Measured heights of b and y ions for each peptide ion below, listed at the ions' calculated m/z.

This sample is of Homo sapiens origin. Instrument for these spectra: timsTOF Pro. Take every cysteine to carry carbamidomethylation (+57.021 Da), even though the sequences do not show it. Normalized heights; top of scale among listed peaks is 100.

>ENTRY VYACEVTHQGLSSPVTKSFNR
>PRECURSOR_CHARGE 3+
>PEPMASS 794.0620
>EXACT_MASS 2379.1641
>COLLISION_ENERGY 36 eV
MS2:
peak 334.176 I=28 b3
peak 474.767 I=91 y8^2+
peak 494.207 I=79 b4
peak 518.283 I=70 y9^2+
peak 523.262 I=86 y4
peak 561.799 I=37 y10^2+
peak 573.256 I=70 b10^2+
peak 646.852 I=79 y12^2+
peak 651.357 I=50 y5
peak 673.314 I=62 b12^2+
peak 710.881 I=100 y13^2+
peak 716.830 I=77 b13^2+
peak 722.318 I=52 b6
peak 752.405 I=44 y6
peak 765.356 I=62 b14^2+
peak 779.410 I=39 y14^2+
peak 823.365 I=38 b7
peak 829.934 I=42 y15^2+
peak 851.473 I=48 y7
peak 879.468 I=89 y16^2+
peak 943.990 I=55 y17^2+
peak 948.526 I=70 y8
peak 1024.005 I=47 y18^2+
peak 1035.558 I=24 y9
peak 1059.523 I=47 y19^2+
peak 1122.590 I=47 y10
peak 1141.055 I=53 y20^2+
peak 1145.504 I=30 b10
peak 1258.589 I=24 b11
peak 1292.696 I=41 y12
peak 1345.620 I=35 b12
peak 1432.653 I=32 b13
//

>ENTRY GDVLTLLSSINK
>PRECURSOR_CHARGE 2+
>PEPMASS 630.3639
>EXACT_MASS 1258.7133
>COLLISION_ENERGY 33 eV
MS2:
peak 272.124 I=61 b3
peak 374.240 I=73 y3
peak 385.208 I=45 b4
peak 461.272 I=46 y4
peak 486.256 I=51 b5
peak 548.304 I=79 y5
peak 661.388 I=76 y6
peak 774.472 I=53 y7
peak 875.520 I=55 y8
peak 886.488 I=32 b9
peak 988.604 I=100 y9
peak 999.572 I=29 b10
//

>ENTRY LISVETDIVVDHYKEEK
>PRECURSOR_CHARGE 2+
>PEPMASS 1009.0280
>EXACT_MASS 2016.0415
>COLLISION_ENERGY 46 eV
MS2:
peak 405.198 I=98 y3
peak 696.356 I=8 y5
peak 758.393 I=68 b7
peak 833.415 I=100 y6
peak 948.442 I=93 y7
peak 1146.579 I=49 y9
peak 1184.641 I=22 b11
peak 1374.690 I=34 y11
//

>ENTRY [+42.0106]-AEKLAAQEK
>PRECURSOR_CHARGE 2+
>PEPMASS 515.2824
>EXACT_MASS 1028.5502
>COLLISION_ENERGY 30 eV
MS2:
peak 276.155 I=76 y2
peak 371.193 I=86 b3
peak 404.214 I=60 y3
peak 475.251 I=53 y4
peak 484.277 I=54 b4
peak 546.288 I=86 y5
peak 659.372 I=100 y6
//

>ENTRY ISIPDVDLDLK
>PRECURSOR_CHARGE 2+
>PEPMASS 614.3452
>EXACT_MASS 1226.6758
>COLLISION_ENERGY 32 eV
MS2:
peak 603.335 I=37 y5
peak 702.403 I=20 y6
peak 817.430 I=37 y7
peak 914.483 I=100 y8
peak 968.494 I=24 b9
peak 1114.599 I=17 y10
//

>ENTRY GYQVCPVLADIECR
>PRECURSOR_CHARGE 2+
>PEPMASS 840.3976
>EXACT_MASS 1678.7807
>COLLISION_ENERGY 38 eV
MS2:
peak 448.219 I=55 b4
peak 464.192 I=41 y3
peak 577.276 I=100 y4
peak 608.250 I=34 b5
peak 692.303 I=54 y5
peak 763.340 I=13 y6
peak 876.424 I=46 y7
peak 1072.546 I=21 y9
peak 1232.576 I=42 y10
peak 1331.645 I=26 y11
peak 1345.646 I=36 b12
//

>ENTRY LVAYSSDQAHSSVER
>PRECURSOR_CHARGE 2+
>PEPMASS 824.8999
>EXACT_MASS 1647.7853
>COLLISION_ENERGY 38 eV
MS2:
peak 284.197 I=100 b3
peak 403.230 I=83 y3
peak 490.262 I=89 y4
peak 577.294 I=96 y5
peak 714.353 I=72 y6
peak 736.351 I=59 b7
peak 785.390 I=53 y7
peak 913.449 I=64 y8
peak 935.447 I=87 b9
peak 1028.476 I=93 y9
peak 1072.506 I=41 b10
peak 1115.508 I=85 y10
peak 1202.540 I=95 y11
//